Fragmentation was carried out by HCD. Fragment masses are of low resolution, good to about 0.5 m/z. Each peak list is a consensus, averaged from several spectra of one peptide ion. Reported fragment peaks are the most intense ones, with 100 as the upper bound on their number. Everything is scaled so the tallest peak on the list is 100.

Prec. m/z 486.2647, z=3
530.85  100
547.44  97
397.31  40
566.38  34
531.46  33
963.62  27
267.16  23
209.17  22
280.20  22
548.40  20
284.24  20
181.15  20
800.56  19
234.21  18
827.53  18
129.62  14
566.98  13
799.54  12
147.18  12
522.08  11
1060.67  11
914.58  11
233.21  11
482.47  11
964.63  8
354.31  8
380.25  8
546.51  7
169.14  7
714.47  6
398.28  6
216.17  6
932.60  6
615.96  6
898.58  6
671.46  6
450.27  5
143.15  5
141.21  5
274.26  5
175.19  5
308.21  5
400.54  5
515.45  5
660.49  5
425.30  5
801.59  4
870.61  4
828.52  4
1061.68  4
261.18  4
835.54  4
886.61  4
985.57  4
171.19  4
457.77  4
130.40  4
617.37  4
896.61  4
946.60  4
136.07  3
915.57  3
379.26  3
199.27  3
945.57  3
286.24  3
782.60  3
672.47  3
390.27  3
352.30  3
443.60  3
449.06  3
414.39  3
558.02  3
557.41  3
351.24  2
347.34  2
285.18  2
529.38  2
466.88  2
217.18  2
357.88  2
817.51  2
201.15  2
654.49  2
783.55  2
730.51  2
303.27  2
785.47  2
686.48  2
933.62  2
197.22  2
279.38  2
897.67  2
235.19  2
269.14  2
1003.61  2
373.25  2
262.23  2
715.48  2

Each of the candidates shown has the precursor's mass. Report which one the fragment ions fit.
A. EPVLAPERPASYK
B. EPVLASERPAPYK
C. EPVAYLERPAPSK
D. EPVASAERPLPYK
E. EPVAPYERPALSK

Selected: E, EPVAPYERPALSK. Matched b and y ion counts: 9 for A, 3 for B, 10 for C, 7 for D and 15 for E.

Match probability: 0.99
Assigned peaks: 136.07 is Y immonium | 147.18 is y(1) | 209.17 is b(2)-H2O | 216.17 is y(2)-H2O | 234.21 is y(2) | 308.21 is b(3)-H2O | 347.34 is y(3) | 379.26 is b(4)-H2O | 397.31 is b(4) | 398.28 is b(4) 13C | 482.47 is y(8)++ | 515.45 is y(5) | 522.08 is y(9)-H2O++ | 530.85 is y(9)++ | 566.38 is y(10)++ | 615.96 is y(11)++ | 671.46 is y(6) | 672.47 is y(6) 13C | 800.56 is y(7) | 801.59 is y(7) 13C | 914.58 is a(8) | 963.62 is y(8) | 964.63 is y(8) 13C | 1060.67 is y(9) | 1061.68 is y(9) 13C